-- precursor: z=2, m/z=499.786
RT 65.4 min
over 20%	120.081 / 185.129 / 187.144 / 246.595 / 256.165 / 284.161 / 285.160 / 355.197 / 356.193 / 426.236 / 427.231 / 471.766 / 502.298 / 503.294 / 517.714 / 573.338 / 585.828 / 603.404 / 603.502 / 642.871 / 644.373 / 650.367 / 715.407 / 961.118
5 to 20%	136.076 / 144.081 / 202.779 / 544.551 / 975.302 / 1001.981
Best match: (fo)-AAIAAAAAAAAK
Reliability: toss-up, 40%
Peak annotations: y9 = 715.407, b3 = 284.161, y8 = 644.373, b4 = 355.197, y7 = 573.338, a3 = 256.165, y6 = 502.298, b5 = 426.236, internal-AI = 185.129

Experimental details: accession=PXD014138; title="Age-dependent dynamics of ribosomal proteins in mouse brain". Origin (species): Mus musculus. Conditions of this sample: strain: CD-1 IGS. Proteins were proteolysed with trypsin. Data acquired on Orbitrap Fusion.